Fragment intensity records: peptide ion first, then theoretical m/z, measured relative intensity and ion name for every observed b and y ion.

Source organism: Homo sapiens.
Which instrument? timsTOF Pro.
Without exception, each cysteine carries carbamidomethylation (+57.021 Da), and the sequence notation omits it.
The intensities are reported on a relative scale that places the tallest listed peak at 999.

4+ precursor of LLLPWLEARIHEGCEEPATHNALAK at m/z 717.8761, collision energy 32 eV
peak 227.175 / 594 b2
peak 327.190 / 845 y6^2+
peak 340.259 / 601 b3
peak 461.759 / 782 y9^2+
peak 516.314 / 734 y5
peak 526.280 / 552 y10^2+
peak 623.392 / 175 b5
peak 653.373 / 650 y6
peak 671.903 / 747 b11^2+
peak 763.849 / 999 y14^2+
peak 825.458 / 622 y8
peak 832.378 / 601 y15^2+
peak 844.951 / 636 b14^2+
peak 888.920 / 510 y16^2+
peak 922.510 / 552 y9
peak 1051.553 / 133 y10
peak 1067.011 / 238 y19^2+
peak 1123.553 / 664 y20^2+
peak 1216.592 / 154 y21^2+

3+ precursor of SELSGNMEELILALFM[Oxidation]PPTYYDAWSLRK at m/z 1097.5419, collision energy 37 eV
peak 330.166 / 999 b3
peak 417.198 / 542 b4
peak 474.219 / 491 b5
peak 588.262 / 482 b6
peak 689.409 / 327 y5
peak 748.880 / 930 y12^2+
peak 895.932 / 594 y14^2+
peak 1203.556 / 233 b11
peak 1286.661 / 508 y21^2+

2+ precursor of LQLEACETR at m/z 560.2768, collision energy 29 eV
peak 242.150 / 678 b2
peak 276.167 / 238 y2
peak 355.234 / 370 b3
peak 405.209 / 212 y3
peak 484.277 / 263 b4
peak 555.314 / 228 b5
peak 565.240 / 675 y4
peak 636.277 / 758 y5
peak 715.344 / 173 b6
peak 765.320 / 999 y6
peak 844.387 / 453 b7
peak 878.404 / 617 y7
peak 1006.462 / 485 y8

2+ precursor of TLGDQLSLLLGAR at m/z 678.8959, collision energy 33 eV
peak 272.160 / 538 b3
peak 303.178 / 362 y3
peak 387.187 / 818 b4
peak 416.262 / 508 y4
peak 515.246 / 362 b5
peak 529.346 / 514 y5
peak 628.330 / 502 b6
peak 642.430 / 450 y6
peak 715.362 / 631 b7
peak 729.462 / 999 y7
peak 842.546 / 526 y8
peak 970.604 / 105 y9
peak 1142.653 / 526 y11

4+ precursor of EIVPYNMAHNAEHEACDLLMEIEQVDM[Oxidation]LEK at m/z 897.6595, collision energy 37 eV
peak 243.134 / 999 b2
peak 342.202 / 748 b3
peak 504.239 / 42 y8^2+
peak 536.275 / 418 y4
peak 651.302 / 855 y5
peak 750.370 / 646 y6
peak 853.883 / 376 b15^2+
peak 878.429 / 353 y7
peak 933.898 / 404 b16^2+
peak 991.412 / 242 b17^2+
peak 1007.471 / 200 y8
peak 1047.954 / 362 b18^2+
peak 1104.496 / 344 b19^2+
peak 1120.555 / 218 y9
peak 1170.016 / 492 b20^2+
peak 1234.538 / 386 b21^2+
peak 1469.164 / 688 b25^2+

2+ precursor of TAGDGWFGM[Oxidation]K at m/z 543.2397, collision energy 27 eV
peak 351.170 / 999 y3
peak 498.238 / 500 y4
peak 684.317 / 272 y5
peak 741.339 / 726 y6
peak 856.366 / 345 y7
peak 913.387 / 436 y8
peak 984.424 / 336 y9

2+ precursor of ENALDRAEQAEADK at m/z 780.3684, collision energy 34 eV
peak 333.177 / 598 y3
peak 462.219 / 583 y4
peak 533.257 / 999 y5
peak 543.241 / 757 b5
peak 770.379 / 204 b7
peak 899.422 / 560 b8
peak 1098.517 / 386 b10
peak 1132.523 / 197 y10
peak 1298.597 / 477 b12

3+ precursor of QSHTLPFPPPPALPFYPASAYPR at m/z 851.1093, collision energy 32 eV
peak 454.735 / 604 b8^2+
peak 551.788 / 357 b10^2+
peak 567.289 / 362 b5
peak 584.793 / 999 y10^2+
peak 593.304 / 483 y5
peak 635.833 / 538 b12^2+
peak 641.335 / 494 y11^2+
peak 692.375 / 758 b13^2+
peak 761.394 / 274 y7
peak 773.906 / 384 y14^2+
peak 811.410 / 148 b7
peak 814.435 / 428 b15^2+
peak 822.433 / 285 y15^2+
peak 870.959 / 192 y16^2+
peak 895.967 / 291 b16^2+
peak 908.462 / 302 b8
peak 944.493 / 263 y17^2+
peak 1005.515 / 428 b9
peak 1071.526 / 302 y9
peak 1140.578 / 368 b21^2+
peak 1168.579 / 137 y10

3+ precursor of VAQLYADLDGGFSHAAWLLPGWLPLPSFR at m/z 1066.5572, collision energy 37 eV
peak 506.272 / 669 y4
peak 585.327 / 999 y10^2+
peak 641.869 / 818 y11^2+
peak 646.356 / 719 b6
peak 716.409 / 669 y6
peak 808.889 / 339 b16^2+
peak 829.493 / 545 y7
peak 958.471 / 974 b18^2+
peak 1015.013 / 669 b19^2+
peak 1169.647 / 925 y10
peak 1276.658 / 702 y23^2+

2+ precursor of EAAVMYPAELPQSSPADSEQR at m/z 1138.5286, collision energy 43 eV
peak 303.178 / 718 y2
peak 502.233 / 366 b5
peak 665.296 / 999 b6
peak 802.369 / 654 y7
peak 889.401 / 661 y8
peak 1201.544 / 289 y11
peak 1611.761 / 302 y15